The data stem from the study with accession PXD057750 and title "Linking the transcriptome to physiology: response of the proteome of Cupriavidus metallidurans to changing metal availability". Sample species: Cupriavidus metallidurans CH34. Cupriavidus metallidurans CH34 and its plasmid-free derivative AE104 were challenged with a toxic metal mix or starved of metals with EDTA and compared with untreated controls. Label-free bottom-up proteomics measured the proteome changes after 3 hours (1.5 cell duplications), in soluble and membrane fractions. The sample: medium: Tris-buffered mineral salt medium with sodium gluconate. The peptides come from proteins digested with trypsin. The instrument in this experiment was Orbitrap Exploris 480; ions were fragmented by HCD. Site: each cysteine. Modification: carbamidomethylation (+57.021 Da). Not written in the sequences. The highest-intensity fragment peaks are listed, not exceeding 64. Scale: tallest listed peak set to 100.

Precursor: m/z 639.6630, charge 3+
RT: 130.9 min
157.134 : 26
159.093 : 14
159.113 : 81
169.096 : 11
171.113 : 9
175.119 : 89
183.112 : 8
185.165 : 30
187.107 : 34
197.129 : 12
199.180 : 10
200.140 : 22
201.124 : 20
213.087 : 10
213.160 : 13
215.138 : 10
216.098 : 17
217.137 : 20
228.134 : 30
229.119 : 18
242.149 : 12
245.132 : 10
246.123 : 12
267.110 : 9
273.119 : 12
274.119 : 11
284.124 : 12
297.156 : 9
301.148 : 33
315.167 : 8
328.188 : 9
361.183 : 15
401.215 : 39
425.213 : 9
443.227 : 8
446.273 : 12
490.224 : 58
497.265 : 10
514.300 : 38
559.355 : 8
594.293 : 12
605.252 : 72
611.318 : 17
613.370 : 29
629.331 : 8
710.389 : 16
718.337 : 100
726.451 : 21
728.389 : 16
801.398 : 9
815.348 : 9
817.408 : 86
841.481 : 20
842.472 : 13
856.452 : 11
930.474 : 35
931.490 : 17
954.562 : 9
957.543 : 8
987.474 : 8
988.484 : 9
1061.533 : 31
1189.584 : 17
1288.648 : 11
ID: SVNLSQVQMLVLDEADR
Confidence: confident
Mods: none
Error: -0.1 ppm
Protein: DEAD-box ATP-dependent RNA helicase RhpA (rhlE, Q1LK67)
Residues: 218-234
Protein's organism: Cupriavidus metallidurans
Marked peaks:
y6: 718.337
y1: 175.119
y7: 817.408
a2: 159.113
y5: 605.252
y4: 490.224
y8: 930.474
b2: 187.107
b3: 301.148
y9: 1061.533
NL internal: 228.134
LV-CO internal: 185.165
NL-CO internal: 200.140
LS internal: 201.124
ML-CO internal: 217.137
LD internal: 229.119
SQ internal: 216.098
b6-H2O: 611.318
y10: 1189.584
b7: 728.389
b7-H2O: 710.389
y3: 361.183
LV internal: 213.160
y2-NH3: 273.119
b3-NH3: 284.124
b8: 856.452
b2-H2O: 169.096
y11: 1288.648
ML internal: 245.132
NLS-H2O internal: 297.156
VLD internal: 328.188
b9 iso1: 988.484
b9: 987.474
NLSQ internal: 443.227
NLS internal: 315.167
b6: 629.331
LS-H2O internal: 183.112